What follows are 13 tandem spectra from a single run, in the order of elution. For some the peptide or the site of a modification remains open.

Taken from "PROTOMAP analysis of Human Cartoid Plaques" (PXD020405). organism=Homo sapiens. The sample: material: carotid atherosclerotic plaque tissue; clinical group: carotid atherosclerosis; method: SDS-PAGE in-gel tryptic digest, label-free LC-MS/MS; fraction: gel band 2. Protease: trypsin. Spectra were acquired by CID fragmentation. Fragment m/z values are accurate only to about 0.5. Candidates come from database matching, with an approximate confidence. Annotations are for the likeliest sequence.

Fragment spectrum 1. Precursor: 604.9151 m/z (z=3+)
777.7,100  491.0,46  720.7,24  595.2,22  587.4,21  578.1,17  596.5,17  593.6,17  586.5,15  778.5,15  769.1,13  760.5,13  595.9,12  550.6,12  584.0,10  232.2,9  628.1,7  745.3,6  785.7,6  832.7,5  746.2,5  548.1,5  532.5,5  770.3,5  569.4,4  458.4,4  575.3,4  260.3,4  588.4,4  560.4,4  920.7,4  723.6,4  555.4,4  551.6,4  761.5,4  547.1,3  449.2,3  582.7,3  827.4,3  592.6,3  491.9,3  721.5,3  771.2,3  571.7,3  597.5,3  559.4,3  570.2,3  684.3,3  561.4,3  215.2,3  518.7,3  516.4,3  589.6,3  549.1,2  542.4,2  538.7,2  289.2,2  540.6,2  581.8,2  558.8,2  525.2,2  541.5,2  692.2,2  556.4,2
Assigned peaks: 232.2: a2, 491.0: y8^2, 555.4: y5, 684.3: y6, 720.7: y12^2, 777.7: y13^2
Candidate: C(+57.02)VNGQC(+71.04)VC(+57.02)HEGFM(+15.99)GK
ID confidence: probable, 90%
Precursor error: +1.3 ppm
Matched intensity: 35%
Source protein: Tenascin (TNC, P24821)
Protein's organism: Homo sapiens
Precursor neutral mass: 1811.723 Da

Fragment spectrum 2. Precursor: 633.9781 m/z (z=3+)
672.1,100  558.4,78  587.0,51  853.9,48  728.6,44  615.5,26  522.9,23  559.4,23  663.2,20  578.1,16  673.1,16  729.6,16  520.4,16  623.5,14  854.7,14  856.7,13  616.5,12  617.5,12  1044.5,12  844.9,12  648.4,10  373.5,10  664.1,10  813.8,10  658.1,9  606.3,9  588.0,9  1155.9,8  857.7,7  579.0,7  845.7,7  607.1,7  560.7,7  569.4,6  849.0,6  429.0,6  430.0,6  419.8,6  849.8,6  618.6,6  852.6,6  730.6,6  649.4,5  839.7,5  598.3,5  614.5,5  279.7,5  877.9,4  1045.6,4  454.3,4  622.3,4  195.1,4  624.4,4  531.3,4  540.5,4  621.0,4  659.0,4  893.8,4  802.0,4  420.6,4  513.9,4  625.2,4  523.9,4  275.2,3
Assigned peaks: 195.1: b2, 275.2: y3, 373.5: b8^2, 429.0: y9^2, 522.9: b11^2, 540.5: y6-H2O, 558.4: y6, 559.4: y6 iso1, 578.1: b12-H2O^2 or y12^2, 587.0: b12^2, 606.3: b13-H2O^2, 614.5: b7-H2O, 615.5: b13^2, 672.1: b14^2, 728.6: y8 or b15^2, 813.8: b17^2, 849.0: b18^2, 853.9: y18^2, 856.7: y9, 857.7: y9 iso1, 1044.5: b11, 1045.6: b11 iso1, 1155.9: y12
Candidate: GHP(+15.99)GPP(+15.99)GP(+15.99)P(+15.99)GEQGLP(+15.99)GLAGK
ID confidence: uncertain, 45%
Competing matches: GHP(+15.99)GP(+15.99)P(+15.99)GPP(+15.99)GEQGLP(+15.99)GLAGK - outside chance, 20%
The site of the modification is ambiguous.
Precursor neutral mass: 1898.912 Da

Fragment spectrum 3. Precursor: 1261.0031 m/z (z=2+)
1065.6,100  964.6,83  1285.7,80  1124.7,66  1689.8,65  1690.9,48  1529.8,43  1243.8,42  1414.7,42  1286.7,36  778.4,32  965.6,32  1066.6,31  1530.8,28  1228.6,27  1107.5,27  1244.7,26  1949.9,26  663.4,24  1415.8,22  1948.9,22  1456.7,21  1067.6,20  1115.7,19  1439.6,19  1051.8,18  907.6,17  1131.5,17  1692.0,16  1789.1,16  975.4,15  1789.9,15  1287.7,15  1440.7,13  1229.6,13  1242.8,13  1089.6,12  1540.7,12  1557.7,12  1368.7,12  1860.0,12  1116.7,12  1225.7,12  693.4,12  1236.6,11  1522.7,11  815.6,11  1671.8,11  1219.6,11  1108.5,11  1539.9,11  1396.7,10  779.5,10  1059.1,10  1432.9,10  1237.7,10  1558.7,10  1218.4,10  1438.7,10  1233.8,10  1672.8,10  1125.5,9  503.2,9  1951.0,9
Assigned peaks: 663.4: y5, 778.4: y6, 779.5: y6 iso1, 907.6: y7, 964.6: y8, 965.6: y8 iso1, 975.4: b8-NH3, 1065.6: y9, 1066.6: y9 iso1, 1089.6: b9-H2O, 1107.5: b9, 1108.5: b9 iso1, 1115.7: y19-H2O^2, 1124.7: y19^2, 1219.6: b10-NH3, 1228.6: y10, 1229.6: y10 iso1, 1236.6: b10, 1237.7: b10 iso1, 1285.7: y11, 1286.7: y11 iso1, 1396.7: y12-H2O, 1414.7: y12, 1415.8: y12 iso1, 1438.7: b12-H2O, 1439.6: b12-NH3, 1440.7: b12-NH3 iso1, 1456.7: b12, 1529.8: y13, 1530.8: y13 iso1, 1540.7: b13-NH3, 1557.7: b13, 1558.7: b13 iso1, 1671.8: y14-H2O, 1689.8: y14, 1690.9: y14 iso1, 1948.9: y16, 1949.9: y16 iso1
Candidate: C(+71.04)VNGQC(+57.02)VC(+57.02)DEGYTGEDC(+57.02)SQLR
ID confidence: favoured, 70%
Precursor neutral mass: 2519.992 Da

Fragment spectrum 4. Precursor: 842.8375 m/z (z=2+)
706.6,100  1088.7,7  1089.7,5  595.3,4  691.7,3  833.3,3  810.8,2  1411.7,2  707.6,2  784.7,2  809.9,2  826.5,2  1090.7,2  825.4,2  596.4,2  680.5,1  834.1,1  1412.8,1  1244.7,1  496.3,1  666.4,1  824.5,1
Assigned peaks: 666.4: y5, 706.6: y11^2, 1088.7: a9, 1411.7: y11, 1412.8: y11 iso1
Candidate: SWPGC(+57.02)QE(+14.02)C(+57.02)PAC(+57.02)YR
ID confidence: outside chance, 35%
Precursor neutral mass: 1683.660 Da

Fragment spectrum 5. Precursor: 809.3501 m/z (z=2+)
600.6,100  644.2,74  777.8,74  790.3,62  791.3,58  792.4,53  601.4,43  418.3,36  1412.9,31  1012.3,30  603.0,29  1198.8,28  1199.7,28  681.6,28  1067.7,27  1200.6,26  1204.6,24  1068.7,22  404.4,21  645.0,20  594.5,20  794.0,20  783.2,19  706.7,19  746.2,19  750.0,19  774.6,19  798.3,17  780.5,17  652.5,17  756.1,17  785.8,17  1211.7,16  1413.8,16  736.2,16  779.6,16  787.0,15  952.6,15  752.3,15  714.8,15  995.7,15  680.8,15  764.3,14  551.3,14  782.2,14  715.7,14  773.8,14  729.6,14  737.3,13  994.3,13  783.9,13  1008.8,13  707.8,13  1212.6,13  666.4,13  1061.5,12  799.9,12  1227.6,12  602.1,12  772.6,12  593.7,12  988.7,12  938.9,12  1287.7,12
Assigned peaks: 551.3: y4 or b5, 603.0: y9^2, 652.5: y10^2, 666.4: b6, 952.6: y7, 1067.7: y8 or b9, 1204.6: y9, 1227.6: b10
Candidate: AWGVHDC(+57.02)QLC(+57.02)SER
ID confidence: secure, 99%
Precursor error: +2.0 ppm
Matched intensity: 10%
Source protein: Latent-transforming growth factor beta-binding protein 4 (LTBP4, Q8N2S1)
Protein's organism: Homo sapiens
Precursor neutral mass: 1616.686 Da
Specificity: one end was not made by the enzyme

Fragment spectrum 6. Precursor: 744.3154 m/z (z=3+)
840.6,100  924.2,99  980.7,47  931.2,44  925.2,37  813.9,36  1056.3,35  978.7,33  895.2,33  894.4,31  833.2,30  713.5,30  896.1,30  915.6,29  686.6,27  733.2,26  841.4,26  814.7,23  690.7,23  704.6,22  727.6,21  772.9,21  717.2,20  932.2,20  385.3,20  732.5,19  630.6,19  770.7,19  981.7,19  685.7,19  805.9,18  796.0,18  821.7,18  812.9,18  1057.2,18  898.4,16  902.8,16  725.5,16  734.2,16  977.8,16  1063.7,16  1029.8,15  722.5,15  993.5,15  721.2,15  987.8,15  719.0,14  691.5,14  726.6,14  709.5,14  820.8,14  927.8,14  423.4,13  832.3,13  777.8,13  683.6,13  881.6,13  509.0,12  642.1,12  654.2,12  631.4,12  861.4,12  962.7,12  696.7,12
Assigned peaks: 385.3: b3, 423.4: y3, 642.1: y10^2, 813.9: y14^2, 895.2: y15^2, 924.2: y16^2, 978.7: b17^2, 980.7: y17^2, 993.5: y8
Candidate: C(+71.04)PIGYSGLSC(+57.02)ESC(+57.02)DAHFTR
ID confidence: favoured, 70%
Precursor neutral mass: 2229.924 Da

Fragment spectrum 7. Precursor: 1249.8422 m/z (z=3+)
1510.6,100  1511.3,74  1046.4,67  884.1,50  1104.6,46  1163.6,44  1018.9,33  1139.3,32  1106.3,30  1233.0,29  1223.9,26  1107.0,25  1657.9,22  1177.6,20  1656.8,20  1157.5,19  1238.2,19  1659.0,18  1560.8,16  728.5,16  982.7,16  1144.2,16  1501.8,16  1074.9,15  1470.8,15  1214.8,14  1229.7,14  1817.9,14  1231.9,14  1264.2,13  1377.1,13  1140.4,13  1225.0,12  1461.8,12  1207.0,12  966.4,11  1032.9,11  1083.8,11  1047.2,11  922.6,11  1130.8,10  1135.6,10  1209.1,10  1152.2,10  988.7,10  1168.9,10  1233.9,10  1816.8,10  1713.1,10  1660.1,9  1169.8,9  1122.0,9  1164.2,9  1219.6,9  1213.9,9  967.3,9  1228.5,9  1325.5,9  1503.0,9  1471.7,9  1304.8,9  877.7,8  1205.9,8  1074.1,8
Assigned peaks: 728.5: b7, 1046.4: y20^2 or y10, 1304.8: y24^2, 1510.6: y28^2, 1656.8: b15, 1657.9: b15 iso1, 1816.8: b16
Candidate: NC(+57.02)PGAEVPEGEC(+57.02)C(+57.02)PVC(+57.02)PDGSESPTDQ(+0.98)ETTGVEGPK
ID confidence: uncertain, 40%
Competing matches: NC(+57.02)PGAEVPEGEC(+57.02)C(+57.02)PVC(+57.02)PDGSESPTDQETTGVEGPK picked at isotope +1 - outside chance, 15%
Either deamidation, or the instrument picked a heavier isotope.
Precursor neutral mass: 3746.505 Da

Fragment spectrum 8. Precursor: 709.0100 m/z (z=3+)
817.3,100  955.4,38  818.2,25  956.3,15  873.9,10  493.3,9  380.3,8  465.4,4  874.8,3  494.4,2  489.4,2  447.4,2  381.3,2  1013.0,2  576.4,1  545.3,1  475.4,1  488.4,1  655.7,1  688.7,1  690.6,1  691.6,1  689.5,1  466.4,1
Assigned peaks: 380.3: b3, 381.3: b3 iso1, 465.4: a4, 493.3: b4, 494.4: b4 iso1, 817.3: y15^2, 873.9: y16^2, 955.4: y17^2
Candidate: TDYIPLLDVDEKTGN(+0.98)SESK
ID confidence: uncertain, 50%
Precursor neutral mass: 2124.008 Da

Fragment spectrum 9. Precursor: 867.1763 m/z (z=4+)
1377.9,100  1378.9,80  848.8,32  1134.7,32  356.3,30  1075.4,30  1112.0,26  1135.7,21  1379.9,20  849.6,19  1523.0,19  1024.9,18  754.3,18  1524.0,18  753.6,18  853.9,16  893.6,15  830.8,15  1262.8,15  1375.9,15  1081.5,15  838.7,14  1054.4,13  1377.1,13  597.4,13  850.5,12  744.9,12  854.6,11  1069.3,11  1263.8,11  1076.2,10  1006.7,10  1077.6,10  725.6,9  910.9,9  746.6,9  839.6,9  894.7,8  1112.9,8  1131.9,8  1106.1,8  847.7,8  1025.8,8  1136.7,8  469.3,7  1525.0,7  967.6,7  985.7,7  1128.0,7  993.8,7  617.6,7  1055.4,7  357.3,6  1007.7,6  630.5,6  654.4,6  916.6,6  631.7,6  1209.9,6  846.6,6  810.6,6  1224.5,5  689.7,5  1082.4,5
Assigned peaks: 910.9: y16^2, 916.6: y25^3, 967.6: y17^2, 1006.7: y8, 1007.7: y8 iso1, 1024.9: y18^2, 1075.4: b11, 1077.6: y9, 1081.5: y19^2, 1131.9: y20^2, 1262.8: y11, 1263.8: y11 iso1
Candidate: IESSSSQVAEGQTLDLN(+0.98)C(+57.02)LVAGQAHAQVTWHK
ID confidence: uncertain, 60%
Competing matches: IESSSSQVAEGQTLDLNC(+57.02)LVAGQ(+0.98)AHAQVTWHK - outside chance, 10%
The site of the modification is ambiguous.
Precursor neutral mass: 3464.676 Da

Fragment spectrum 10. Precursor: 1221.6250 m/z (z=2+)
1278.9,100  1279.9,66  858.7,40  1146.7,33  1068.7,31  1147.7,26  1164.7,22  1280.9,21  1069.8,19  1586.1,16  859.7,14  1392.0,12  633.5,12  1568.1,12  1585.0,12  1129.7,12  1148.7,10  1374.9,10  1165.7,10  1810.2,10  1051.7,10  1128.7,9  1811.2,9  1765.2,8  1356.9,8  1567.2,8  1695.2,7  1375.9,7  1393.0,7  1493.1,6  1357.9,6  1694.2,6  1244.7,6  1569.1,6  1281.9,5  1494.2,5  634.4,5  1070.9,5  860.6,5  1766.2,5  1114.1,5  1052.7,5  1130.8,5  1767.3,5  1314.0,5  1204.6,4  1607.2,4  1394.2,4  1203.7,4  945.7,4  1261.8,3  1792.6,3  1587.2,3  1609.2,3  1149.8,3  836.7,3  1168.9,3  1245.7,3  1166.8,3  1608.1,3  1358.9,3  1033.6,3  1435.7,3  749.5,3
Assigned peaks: 633.5: y5, 634.4: y5 iso1, 749.5: b7, 836.7: b8, 858.7: y7, 859.7: y7 iso1, 1033.6: b10-H2O, 1051.7: b10, 1052.7: b10 iso1, 1068.7: y9, 1069.8: y9 iso1, 1146.7: b11-H2O, 1164.7: b11, 1165.7: b11 iso1, 1278.9: y11, 1279.9: y11 iso1, 1356.9: b13-H2O, 1374.9: b13, 1375.9: b13 iso1, 1392.0: y12, 1393.0: y12 iso1, 1493.1: y13, 1494.2: y13 iso1, 1568.1: b15-NH3, 1569.1: b15-NH3 iso1, 1585.0: b15, 1694.2: y15, 1695.2: y15 iso1, 1765.2: y16, 1766.2: y16 iso1, 1810.2: b17, 1811.2: b17 iso1
Candidate: SEFSQVASNTIPLPLPQPNTC(+71.04)K
ID confidence: outside chance, 35%
Precursor neutral mass: 2441.235 Da

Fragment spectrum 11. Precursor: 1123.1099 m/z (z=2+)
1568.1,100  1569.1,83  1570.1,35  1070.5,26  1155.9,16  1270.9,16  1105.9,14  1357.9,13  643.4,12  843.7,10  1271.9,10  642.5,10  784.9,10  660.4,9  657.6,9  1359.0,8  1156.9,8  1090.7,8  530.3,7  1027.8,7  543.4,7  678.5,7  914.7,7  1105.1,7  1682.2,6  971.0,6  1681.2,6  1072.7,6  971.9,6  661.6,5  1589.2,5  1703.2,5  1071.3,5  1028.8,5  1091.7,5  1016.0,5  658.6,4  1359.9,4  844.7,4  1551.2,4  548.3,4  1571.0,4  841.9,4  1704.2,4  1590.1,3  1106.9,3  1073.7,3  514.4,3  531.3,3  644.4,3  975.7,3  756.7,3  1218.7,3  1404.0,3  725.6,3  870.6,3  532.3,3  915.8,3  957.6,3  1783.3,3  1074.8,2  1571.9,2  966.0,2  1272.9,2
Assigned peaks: 543.4: y5, 657.6: y6, 658.6: y6 iso1, 660.4: b6-H2O, 678.5: b6, 756.7: y7, 784.9: y15^2, 843.7: y8, 844.7: y8 iso1, 870.6: b8-H2O, 914.7: y9, 915.8: y9 iso1, 975.7: b9, 1027.8: y10, 1028.8: y10 iso1, 1072.7: b10-H2O, 1090.7: b10, 1091.7: b10 iso1, 1155.9: y11, 1156.9: y11 iso1, 1218.7: b11, 1270.9: y12, 1271.9: y12 iso1, 1357.9: y13, 1359.0: y13 iso1, 1568.1: y15, 1569.1: y15 iso1, 1681.2: y16, 1682.2: y16 iso1, 1703.2: b16, 1704.2: b16 iso1
Candidate: QSTFTLPLSN(+0.98)QLASVNPSLVK
ID confidence: probable, 95%
Competing matches: QSTFTLPLSNQ(+0.98)LASVNPSLVK - outside chance, 5%
The site of the modification is ambiguous.
Precursor error: +2.3 ppm
Matched intensity: 65%
Source protein: Latent-transforming growth factor beta-binding protein 2 (LTBP2, Q14767)
Protein's organism: Homo sapiens
Precursor neutral mass: 2244.205 Da

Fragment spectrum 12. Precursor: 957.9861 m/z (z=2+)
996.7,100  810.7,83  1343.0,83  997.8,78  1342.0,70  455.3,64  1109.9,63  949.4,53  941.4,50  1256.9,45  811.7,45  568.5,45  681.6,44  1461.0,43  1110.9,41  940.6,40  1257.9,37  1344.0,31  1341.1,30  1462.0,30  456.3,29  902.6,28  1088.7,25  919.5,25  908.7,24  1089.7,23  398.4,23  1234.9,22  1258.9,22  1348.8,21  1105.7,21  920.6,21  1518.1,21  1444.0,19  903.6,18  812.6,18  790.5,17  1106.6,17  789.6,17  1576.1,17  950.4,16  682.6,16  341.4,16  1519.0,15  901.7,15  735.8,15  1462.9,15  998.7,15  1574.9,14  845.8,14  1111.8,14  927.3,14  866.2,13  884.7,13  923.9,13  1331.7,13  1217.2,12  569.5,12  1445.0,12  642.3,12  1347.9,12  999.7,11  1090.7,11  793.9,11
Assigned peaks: 341.4: y3, 398.4: y4, 455.3: y5, 568.5: y6, 569.5: y6 iso1, 642.3: b6-NH3, 681.6: y7, 682.6: y7 iso1, 789.6: b7-NH3, 810.7: y8, 811.7: y8 iso1, 901.7: b8-H2O, 902.6: b8-NH3, 903.6: b8-NH3 iso1, 908.7: y16^2, 919.5: b8, 949.4: prec-H2O^2, 996.7: y9, 997.8: y9 iso1, 1088.7: b9-NH3, 1105.7: b9, 1106.6: b9 iso1, 1109.9: y10, 1110.9: y10 iso1, 1256.9: y11, 1257.9: y11 iso1, 1347.9: b11, 1461.0: b12, 1462.0: b12 iso1, 1574.9: b14, 1576.1: b14 iso1
Candidate: VSN(+0.98)DNQFLWELIGGPPK
ID confidence: uncertain, 45%
Competing matches: VSNDN(+0.98)QFLWELIGGPPK - uncertain, 40%; VSNDNQ(+0.98)FLWELIGGPPK - outside chance, 10%
The site of the modification is ambiguous.
Source protein: Thrombospondin-2 (THBS2, P35442)
Protein's organism: Homo sapiens
Precursor neutral mass: 1913.958 Da

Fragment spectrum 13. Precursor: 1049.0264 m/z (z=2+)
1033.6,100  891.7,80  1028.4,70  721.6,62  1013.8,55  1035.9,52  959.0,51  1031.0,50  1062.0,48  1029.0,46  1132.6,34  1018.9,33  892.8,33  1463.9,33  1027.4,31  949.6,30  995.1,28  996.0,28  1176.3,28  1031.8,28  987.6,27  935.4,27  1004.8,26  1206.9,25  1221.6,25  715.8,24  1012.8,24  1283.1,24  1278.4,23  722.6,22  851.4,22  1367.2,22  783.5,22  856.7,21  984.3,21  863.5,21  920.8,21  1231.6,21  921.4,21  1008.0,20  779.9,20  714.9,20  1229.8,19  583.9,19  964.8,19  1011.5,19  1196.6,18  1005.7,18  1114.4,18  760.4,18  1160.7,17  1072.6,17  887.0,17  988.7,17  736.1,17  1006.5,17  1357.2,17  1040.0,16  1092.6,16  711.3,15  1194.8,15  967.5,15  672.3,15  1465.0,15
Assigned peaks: 721.6: y7, 722.6: y7 iso1, 891.7: y9, 892.8: y9 iso1, 1004.8: y10, 1005.7: y10 iso1, 1013.8: y20^2, 1062.0: y11, 1206.9: b12, 1229.8: y13-H2O, 1463.9: y15, 1465.0: y15 iso1
Candidate: AGAFC(+71.04)LSEDAGLGISSTASLR
ID confidence: outside chance, 30%
Precursor neutral mass: 2096.038 Da